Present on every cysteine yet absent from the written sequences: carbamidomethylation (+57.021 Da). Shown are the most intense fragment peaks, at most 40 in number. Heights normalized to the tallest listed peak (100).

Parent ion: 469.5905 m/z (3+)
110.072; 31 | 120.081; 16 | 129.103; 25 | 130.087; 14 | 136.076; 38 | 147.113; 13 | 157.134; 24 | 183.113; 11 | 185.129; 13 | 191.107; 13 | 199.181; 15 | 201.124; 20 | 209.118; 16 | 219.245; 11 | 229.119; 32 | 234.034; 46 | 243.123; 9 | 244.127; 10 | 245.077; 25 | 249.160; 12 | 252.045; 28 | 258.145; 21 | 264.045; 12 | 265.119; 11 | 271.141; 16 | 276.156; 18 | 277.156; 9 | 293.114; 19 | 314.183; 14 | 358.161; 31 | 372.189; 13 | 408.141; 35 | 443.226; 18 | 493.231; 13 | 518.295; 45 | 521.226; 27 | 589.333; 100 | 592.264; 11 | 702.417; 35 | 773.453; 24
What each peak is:
ion	m/z
y1+ +K	147.113
y2+ +E	276.156
y3+ +K(gg)	518.295
y4+ +A	589.333
y5+ +I	702.417
y6+ +A	773.453
b2+ +LD	229.119
b3+ +E	358.161
b4+ +Y	521.226
y1-H2O+	129.103
y1-NH3+	130.087
y2-H2O+	258.145
a2+	201.124
a4+	493.231
int IA-CO	157.134
int IA	185.129
int DE	245.077
int YI-CO	249.160
int EY-CO	265.119
int YI	277.156
int EY	293.114
int AK(gg)	314.183
int K(gg)E	372.189
int DEY	408.141
int AK(gg)E	443.226
Y immonium	136.076
Ranking: {"LDEYIAIAK(gg)EK": 0.99}
Molecular formula: C63H103N15O21 | Error: +3.1 ppm | Explained intensity: 72% | Measured neutral mass: 1405.750 Da

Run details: Source species: Homo sapiens. Sample conditions: strain: U2OS; material: cells; treatment: MG132 (proteasome inhibitor); dose: 10 µM; time: 4 h; medium: DMEM with 10% fetal bovine serum; extract: diGly (K-ε-GG) antibody enrichment; fraction: pool P2. Proteins were subjected to digestion with trypsin. The measurements used Q Exactive as the mass spectrometer and HCD for fragmentation.